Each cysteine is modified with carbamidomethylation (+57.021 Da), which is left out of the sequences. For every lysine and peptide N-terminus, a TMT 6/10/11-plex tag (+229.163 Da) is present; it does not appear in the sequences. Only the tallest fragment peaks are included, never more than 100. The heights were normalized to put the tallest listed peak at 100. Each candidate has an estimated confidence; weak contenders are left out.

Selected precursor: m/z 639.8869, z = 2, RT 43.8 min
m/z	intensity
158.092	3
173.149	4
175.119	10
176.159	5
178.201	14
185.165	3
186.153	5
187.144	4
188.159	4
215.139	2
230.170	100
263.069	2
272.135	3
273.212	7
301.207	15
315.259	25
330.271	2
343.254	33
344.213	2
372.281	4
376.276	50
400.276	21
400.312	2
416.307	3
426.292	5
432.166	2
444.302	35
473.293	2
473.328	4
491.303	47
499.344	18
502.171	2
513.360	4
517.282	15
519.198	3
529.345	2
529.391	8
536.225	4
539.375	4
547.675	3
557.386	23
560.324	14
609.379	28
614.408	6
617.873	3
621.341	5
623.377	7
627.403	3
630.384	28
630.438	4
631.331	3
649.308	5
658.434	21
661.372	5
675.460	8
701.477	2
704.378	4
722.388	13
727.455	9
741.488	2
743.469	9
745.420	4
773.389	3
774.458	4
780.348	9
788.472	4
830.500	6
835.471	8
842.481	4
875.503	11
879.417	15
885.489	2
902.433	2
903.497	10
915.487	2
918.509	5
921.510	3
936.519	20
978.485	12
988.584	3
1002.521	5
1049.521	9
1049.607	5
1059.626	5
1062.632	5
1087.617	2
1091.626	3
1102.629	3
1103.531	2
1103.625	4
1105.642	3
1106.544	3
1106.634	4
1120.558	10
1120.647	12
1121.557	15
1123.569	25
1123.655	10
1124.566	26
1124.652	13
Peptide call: LTLGSSDK
Match confidence: fair
Observed mass: 1277.759 Da
Ions assigned:
230.17  whole tag
376.28  y(1)+
491.30  y(2)+
444.30  b(2)+
343.25  b(1)+
315.26  a(1)+
557.39  b(3)+
936.52  y(7)+
560.32  y(3)-H2O+
722.39  y(5)+
875.50  a(7)+
903.50  b(7)+
529.39  a(3)+
835.47  y(6)+
614.41  b(4)+
918.51  y(7)-H2O+
426.29  b(2)-H2O+
788.47  b(6)+
539.38  b(3)-H2O+
704.38  y(5)-H2O+
416.31  a(2)+
885.49  b(7)-H2O+
473.29  y(2)-H2O+

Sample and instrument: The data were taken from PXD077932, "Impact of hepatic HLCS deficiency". Species sampled: Mus musculus. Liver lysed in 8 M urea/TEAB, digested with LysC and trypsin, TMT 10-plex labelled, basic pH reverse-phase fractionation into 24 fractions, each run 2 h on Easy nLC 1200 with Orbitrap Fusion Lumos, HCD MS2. Sample conditions: run type: fraction series; material: liver; genotype: Hlcs floxed; time: 24 h fasted; tmt mix: eGFP-injected control and iCre-injected Hlcs liver knockout; fraction: 7. Protein cleavage by trypsin. Run on Orbitrap Fusion Lumos, fragmented with HCD.